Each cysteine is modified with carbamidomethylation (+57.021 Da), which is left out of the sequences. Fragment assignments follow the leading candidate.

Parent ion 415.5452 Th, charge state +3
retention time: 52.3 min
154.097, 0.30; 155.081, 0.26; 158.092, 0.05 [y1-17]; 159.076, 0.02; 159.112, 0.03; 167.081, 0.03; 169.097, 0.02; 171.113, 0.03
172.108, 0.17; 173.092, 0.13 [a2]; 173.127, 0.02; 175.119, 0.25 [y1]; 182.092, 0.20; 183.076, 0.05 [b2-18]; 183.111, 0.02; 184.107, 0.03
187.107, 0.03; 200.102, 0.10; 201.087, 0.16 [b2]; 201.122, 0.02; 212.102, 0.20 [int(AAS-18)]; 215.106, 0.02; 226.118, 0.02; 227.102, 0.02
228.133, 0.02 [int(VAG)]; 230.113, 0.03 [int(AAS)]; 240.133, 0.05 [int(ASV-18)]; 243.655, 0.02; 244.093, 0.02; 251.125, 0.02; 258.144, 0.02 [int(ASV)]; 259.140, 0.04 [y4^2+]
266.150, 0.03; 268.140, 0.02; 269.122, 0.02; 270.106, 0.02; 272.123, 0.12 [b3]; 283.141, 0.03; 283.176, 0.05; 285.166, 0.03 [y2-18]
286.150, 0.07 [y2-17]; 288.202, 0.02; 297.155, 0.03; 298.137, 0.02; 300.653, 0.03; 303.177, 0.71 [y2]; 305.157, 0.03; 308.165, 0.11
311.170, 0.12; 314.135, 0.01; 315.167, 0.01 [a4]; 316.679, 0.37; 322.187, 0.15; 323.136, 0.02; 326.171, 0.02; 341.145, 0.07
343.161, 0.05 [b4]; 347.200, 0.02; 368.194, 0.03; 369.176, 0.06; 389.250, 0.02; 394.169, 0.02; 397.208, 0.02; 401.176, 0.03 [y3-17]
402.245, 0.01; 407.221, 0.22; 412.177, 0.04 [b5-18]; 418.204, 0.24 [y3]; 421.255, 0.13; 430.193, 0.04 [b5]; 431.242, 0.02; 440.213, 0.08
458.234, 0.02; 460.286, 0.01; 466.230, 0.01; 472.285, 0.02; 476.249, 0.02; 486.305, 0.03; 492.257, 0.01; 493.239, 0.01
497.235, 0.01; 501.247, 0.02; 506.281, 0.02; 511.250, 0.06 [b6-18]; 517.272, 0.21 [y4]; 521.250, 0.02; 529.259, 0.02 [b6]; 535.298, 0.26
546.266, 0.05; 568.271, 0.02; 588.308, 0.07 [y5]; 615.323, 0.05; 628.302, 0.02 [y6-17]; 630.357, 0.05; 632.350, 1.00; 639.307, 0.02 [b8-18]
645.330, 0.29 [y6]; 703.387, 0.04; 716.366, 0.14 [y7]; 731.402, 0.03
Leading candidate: AEAASVAGAVDQR
Reliability: 99%
Alternatives: none found
Formula: C50H85N17O20 | Error: -1.5 ppm | Cleavages seen: 11 of 12 | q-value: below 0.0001 | Protein: ATP synthase subunit b (atpF, Q5LNH1) | Position in protein: 166-178 | Protein's organism: Ruegeria pomeroyi | Measured neutral mass: 1243.614 Da
Another precursor seems to contribute: QAPNVFR (2+, m/z 416.23): b2 200.102, b3 297.155, y2 322.187, y3 421.255, y4 535.298, y5 632.350, y6 703.387

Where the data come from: The study's record names Alteromonas macleodii and Ruegeria pomeroyi DSS-3. Conditions of this sample: strain: DSS-3; material: cells; medium: acetate. The proteins underwent trypsin digestion. The instrument was Orbitrap Fusion.